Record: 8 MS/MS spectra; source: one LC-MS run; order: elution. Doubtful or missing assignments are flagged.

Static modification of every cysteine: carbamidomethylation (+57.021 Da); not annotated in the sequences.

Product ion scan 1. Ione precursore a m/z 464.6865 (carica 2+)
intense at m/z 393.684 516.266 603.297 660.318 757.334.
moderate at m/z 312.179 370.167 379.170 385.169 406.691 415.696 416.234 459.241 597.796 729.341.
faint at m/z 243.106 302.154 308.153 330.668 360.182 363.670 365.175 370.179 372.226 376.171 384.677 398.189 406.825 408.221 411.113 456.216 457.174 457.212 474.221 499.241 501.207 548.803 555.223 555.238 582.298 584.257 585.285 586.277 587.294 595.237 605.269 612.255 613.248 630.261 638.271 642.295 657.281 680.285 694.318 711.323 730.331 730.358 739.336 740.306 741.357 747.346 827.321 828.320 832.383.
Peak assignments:
y5^2	302.154
y2	312.179
y6^2	330.668
y7-98^2	365.175
prec-98^2	415.696
y3	459.241
y4-17	499.241
y4	516.266
y5-18	585.285
y5-17	586.277
y5	603.297
y6	660.318
y7-98	729.341
y7	827.321
First choice: TS[Phospho]GSGFHR
Reliability: good
Other contenders: T[Phospho]SGSGFHR (speculative)
Modified residues: phosphorylation on S2 | Error: -1.7 ppm | Backbone bonds with an ion: 6 of 7 | Protein: Pre-mRNA-splicing regulator WTAP (WTAP, Q15007) | Residues: 287-294 | Species: Homo sapiens

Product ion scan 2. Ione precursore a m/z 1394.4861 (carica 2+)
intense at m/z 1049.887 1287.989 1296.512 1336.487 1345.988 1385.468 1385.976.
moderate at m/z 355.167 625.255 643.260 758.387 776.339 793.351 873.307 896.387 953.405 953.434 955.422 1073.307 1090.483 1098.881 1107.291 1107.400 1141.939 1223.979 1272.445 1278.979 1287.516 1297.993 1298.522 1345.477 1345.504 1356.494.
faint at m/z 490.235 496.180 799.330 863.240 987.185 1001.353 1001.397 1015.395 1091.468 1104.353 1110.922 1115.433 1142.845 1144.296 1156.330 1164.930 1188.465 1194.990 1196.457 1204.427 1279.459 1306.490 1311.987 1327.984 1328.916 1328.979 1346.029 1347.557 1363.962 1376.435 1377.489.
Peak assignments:
y3	355.167
y5	643.260
y8	896.387
y9	953.434
b9-18	1073.307
y10	1090.483
b23-98^2	1272.445
prec-98^2	1345.504
b12-18	1376.435
y12-17	1377.489
prec-18^2	1385.468
prec-17^2	1385.976
First choice: EAYNDS[Phospho]SDEESSS[Phospho]HHGPGVQCAHQ
Reliability: speculative
Other contenders: EAYNDSS[Phospho]DEESSS[Phospho]HHGPGVQCAHQ (speculative); EAYNDS[Phospho]S[Phospho]DEESSSHHGPGVQCAHQ (speculative); EAY[Phospho]NDSSDEESSS[Phospho]HHGPGVQCAHQ (speculative)

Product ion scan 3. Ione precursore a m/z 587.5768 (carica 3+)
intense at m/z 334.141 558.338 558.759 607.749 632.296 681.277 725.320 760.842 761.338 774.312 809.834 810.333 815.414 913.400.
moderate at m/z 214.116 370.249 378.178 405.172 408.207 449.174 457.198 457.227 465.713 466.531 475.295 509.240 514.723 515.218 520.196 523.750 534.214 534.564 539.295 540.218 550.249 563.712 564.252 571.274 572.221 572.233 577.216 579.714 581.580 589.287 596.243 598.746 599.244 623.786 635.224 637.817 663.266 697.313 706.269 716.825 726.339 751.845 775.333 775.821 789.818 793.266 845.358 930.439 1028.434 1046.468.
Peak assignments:
b3	214.116
int(GEF)	334.141
y7-98^2	408.207
y7^2	457.198
y8^2	514.723
y5-98	558.338
y10-98^2	558.759
y9-17^2	563.712
y9^2	572.233
prec-18^3	581.580
y10-18^2	598.746
y10-17^2	599.244
y10^2	607.749
y11-98^2	632.296
y11^2	681.277
y13-98^2	725.320
y14-98^2	760.842
y14-98^2 iso1	761.338
y13^2	774.312
y14^2	809.834
y14^2 iso1	810.333
y7-98	815.414
y15^2	845.358
y7	913.400
y8-98	930.439
y8	1028.434
First choice: AAAGEFADDPCSS[Phospho]VKR
Reliability: fair
Other contenders: AAAGEFADDPCS[Phospho]SVKR (speculative)
Protein: Catenin alpha-1 (CTNNA1, P35221) | Residues: 106-121 | Species: Homo sapiens

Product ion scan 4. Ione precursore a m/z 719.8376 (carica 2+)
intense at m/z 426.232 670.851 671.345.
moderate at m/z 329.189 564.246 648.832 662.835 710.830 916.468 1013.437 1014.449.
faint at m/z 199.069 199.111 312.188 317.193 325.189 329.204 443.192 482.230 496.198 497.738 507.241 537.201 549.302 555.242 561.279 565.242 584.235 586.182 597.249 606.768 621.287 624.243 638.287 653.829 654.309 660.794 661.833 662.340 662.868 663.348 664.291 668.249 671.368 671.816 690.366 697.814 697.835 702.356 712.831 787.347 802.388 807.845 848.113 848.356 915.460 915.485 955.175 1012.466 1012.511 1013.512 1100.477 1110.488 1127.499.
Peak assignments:
b2	199.111
b3	312.188
int(PLN)	325.189
y3	329.189
b4	426.232
y4	496.198
y9-18^2	555.242
y5-98	561.279
y9^2	564.246
y11-17^2	660.794
prec-98^2	670.851
prec-18^2	710.830
y6	787.347
y8-98	915.460
b9-98	1012.511
y8	1013.437
y8 iso1	1014.449
b9	1110.488
y9	1127.499
First choice: TPLNPEKYS[Phospho]PGR
Reliability: firm
Modified residues: phosphorylation on S9 | Error: -3.3 ppm | Backbone bonds with an ion: 6 of 11 | Protein: Isoform 8 of Dystonin (DST, Q03001-13) | Residues: 22-33 | Species: Homo sapiens

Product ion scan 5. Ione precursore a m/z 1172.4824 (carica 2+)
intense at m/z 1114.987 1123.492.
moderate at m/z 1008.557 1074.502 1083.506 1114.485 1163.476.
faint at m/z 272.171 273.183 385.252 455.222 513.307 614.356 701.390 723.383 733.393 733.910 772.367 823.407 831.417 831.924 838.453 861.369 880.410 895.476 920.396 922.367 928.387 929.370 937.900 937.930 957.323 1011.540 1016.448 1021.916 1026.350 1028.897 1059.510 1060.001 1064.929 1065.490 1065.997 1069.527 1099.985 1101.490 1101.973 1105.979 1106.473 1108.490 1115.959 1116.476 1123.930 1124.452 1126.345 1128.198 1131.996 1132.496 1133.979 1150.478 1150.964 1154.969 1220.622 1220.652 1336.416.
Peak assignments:
y2	272.171
y3	385.252
y4	513.307
y5	614.356
y6	701.390
y13-98^2	723.383
y13^2	772.367
y15-98^2	831.417
y15-98^2 iso1	831.924
y7	838.453
y15^2	880.410
y8	895.476
y16^2	937.930
b8	957.323
y9	1008.557
b9-98	1026.350
y18^2	1064.929
prec-98^2	1123.492
prec-18^2	1163.476
y11	1220.652
b11	1336.416
First choice: TNSS[Phospho]DSERS[Phospho]PDLGHSTQIPR
Reliability: tentative
Other contenders: TNS[Phospho]SDSERS[Phospho]PDLGHSTQIPR (tentative); T[Phospho]NSSDSERS[Phospho]PDLGHSTQIPR (speculative)
Protein: Phosphofurin acidic cluster sorting protein 1 (PACS1, Q6VY07) | Residues: 526-545 | Species: Homo sapiens

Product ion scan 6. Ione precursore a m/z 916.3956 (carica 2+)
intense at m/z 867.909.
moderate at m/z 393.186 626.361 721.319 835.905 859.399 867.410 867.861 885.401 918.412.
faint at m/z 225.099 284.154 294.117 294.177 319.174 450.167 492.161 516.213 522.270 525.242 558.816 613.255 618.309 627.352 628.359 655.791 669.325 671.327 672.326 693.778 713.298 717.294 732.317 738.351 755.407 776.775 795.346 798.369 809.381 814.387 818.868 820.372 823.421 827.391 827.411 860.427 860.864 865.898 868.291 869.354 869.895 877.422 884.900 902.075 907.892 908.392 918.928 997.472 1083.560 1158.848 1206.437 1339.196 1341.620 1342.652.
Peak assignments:
b2	225.099
b3-98	294.117
y3	319.174
b4-98	393.186
y6	626.361
y12^2	671.327
y7	755.407
y14-18^2	795.346
prec-98^2	867.410
prec-17^2	907.892
prec-17^2 iso1	908.392
b10	1206.437
First choice: SHS[Phospho]VPENM[Oxidation]VEPPLSGR
Reliability: good
Modified residues: phosphorylation on S3 and oxidation on M8 | Error: -11.2 ppm | Backbone bonds with an ion: 5 of 15 | Protein: Pleckstrin homology domain-containing family G member 3 (PLEKHG3, A1L390) | Residues: 1079-1094 | Species: Homo sapiens

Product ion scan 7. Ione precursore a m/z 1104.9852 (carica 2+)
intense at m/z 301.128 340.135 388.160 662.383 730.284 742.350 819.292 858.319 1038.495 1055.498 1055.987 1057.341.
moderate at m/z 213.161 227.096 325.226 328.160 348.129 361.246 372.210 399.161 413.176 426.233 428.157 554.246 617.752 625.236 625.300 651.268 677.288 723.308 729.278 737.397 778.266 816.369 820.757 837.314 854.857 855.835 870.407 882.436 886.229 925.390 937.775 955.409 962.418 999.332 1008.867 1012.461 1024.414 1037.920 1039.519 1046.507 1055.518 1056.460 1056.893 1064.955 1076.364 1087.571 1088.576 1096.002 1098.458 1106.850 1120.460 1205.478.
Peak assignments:
b2	301.128
b3	388.160
y6	662.383
b6	729.278
b7	858.319
prec-98^2	1055.987
y10	1087.571
y10 iso1	1088.576
First choice: HYSPEDEPS[Phospho]PEAQPIAAYK
Reliability: good
Other contenders: HYSPEDEPSPEAQPIAAY[Phospho]K (speculative)
Modified residues: phosphorylation on S9 | Error: +6.6 ppm | Backbone bonds with an ion: 6 of 18 | Protein: Uncharacterized protein FLJ45252 (Q6ZSR9) | Residues: 292-310 | Species: Homo sapiens

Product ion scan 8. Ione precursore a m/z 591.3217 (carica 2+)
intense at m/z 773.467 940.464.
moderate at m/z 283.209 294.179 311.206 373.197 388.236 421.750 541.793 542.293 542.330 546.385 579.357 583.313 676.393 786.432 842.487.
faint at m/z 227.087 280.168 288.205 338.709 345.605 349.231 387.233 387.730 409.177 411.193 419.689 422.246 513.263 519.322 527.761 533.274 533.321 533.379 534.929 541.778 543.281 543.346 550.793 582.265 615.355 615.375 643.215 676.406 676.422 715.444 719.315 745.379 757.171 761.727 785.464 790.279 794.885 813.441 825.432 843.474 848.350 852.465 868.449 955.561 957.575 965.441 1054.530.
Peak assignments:
b3-98	311.206
y6^2	338.709
y7^2	387.233
b3	409.177
y8-98^2	421.750
prec-98^2	542.330
y5	579.357
y6	676.422
b7-98	715.444
y7	773.467
b7	813.441
y8-98	842.487
y8	940.464
y9-98	955.561
First choice: KLS[Phospho]PPPLPPR
Reliability: firm
Modified residues: phosphorylation on S3 | Error: -6.8 ppm | Backbone bonds with an ion: 5 of 9 | Protein: Phosphatidylinositol 4-phosphate 3-kinase C2 domain-containing subunit beta (PIK3C2B, O00750) | Residues: 153-162 | Species: Homo sapiens

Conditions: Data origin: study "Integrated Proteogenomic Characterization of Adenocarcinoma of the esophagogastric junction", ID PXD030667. The analysed material came from Homo sapiens. Tissue ground in liquid nitrogen, Triton X-100 lysis, TCA precipitation, trypsin digestion; IMAC phosphopeptide enrichment for phosphoproteome; nanoElute nanoLC on 25 cm C18 column, timsTOF Pro in PASEF mode. Enzymatic digestion was performed using trypsin.